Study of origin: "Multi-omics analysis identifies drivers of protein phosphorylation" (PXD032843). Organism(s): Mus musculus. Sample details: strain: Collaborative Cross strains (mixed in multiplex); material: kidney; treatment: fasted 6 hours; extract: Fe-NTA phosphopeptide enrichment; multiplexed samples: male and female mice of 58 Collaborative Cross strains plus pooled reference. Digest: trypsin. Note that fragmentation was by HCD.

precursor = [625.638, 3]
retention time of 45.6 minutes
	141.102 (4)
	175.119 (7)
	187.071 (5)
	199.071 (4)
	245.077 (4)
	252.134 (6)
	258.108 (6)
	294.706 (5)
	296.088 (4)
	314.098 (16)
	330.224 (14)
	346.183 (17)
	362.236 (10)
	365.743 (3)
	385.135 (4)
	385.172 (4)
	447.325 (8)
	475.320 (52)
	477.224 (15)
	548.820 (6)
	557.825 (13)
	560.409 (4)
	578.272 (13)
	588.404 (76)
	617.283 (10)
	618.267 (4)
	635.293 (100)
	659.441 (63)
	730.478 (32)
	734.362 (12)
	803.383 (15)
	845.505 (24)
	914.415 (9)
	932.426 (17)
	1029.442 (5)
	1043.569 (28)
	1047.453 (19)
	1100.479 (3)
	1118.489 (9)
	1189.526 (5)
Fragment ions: 175.119 [y(1) +R]; 346.183 [y(3) +GN]; 477.224 [y(4) +M]; 578.272 [y(5) +T]; 635.293 [y(6) +G]; 734.362 [y(7) +V]; 362.236 [b(1) +[+304.2071]-G]; 475.320 [b(2) +I]; 588.404 [b(3) +L]; 659.441 [b(4) +A]; 730.478 [b(5) +A]; 845.505 [b(6) +D]; 617.283 [y(6)-H2O]; 618.267 [y(6)-NH3]; 803.383 [y(8)-H3PO4]; 932.426 [y(9)-H3PO4]; 1047.453 [y(10)-H3PO4]; 1118.489 [y(11)-H3PO4]; 1189.526 [y(12)-H3PO4]; 1043.569 [b(8)-H3PO4]; 447.325 [a(2)]; 560.409 [a(3)]; 187.071 [internal-AD]; 245.077 [internal-DE]; 258.108 [internal-AAD]
Candidates, best first: {"[+304.2071]-GILAADES[+79.9663]VGTMGNR": 0.99}
Modified residues: a TMTpro tag on the N-terminus and phosphorylation on S8 | Molecular formula: C68[13C]7H129N20[15N]2O29PS | Bonds covered: 12 of 14 | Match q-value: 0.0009 | From protein: Fructose-bisphosphate aldolase B (Aldob, Q91Y97) | Protein positions: 29-43 | Species: Mus musculus | Observed mass: 1873.892 Da